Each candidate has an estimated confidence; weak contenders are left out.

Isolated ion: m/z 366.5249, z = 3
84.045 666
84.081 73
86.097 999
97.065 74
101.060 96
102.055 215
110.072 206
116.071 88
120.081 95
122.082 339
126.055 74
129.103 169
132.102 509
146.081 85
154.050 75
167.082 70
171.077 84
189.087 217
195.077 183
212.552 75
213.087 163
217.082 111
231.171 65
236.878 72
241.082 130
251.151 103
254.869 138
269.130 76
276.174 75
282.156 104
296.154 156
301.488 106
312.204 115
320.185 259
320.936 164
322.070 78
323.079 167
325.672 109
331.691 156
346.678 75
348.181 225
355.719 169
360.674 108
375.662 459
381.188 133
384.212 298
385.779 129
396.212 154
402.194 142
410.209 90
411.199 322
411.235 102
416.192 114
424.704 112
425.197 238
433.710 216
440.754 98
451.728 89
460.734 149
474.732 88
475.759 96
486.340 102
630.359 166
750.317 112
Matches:
  EEESHRVVL (firm, 99%)
Mods: none | Theoretical neutral mass: 1096.5513 Da | Precursor error: +1.4 ppm | Bonds covered: 5 of 8 | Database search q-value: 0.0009 | Organism: Homo sapiens | Order taken from the database: R6-V7
Peak annotations: immonium E-H2O (84.045); immonium L/I (86.097); a1 (102.055); immonium H (110.072); y1 (132.102); y2 (231.171); b2-H2O (241.082); y5++ (312.204); y6++ (355.719); b6-H2O++ (375.662); y7-H2O++ (411.235); b7-H2O++ (425.197); b8-H2O++ (474.732); y8-H2O++ (475.759); y4 (486.340); b6-H2O (750.317)

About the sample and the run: Organism(s): Homo sapiens. Experimental condition: strain: HAP1; material: cultured cells; extract: HLA class I immunopeptides (W6/32 immunoprecipitation). The peptides were not produced by a protease digestion step. Acquisition details: instrument Q Exactive HF, fragmentation HCD.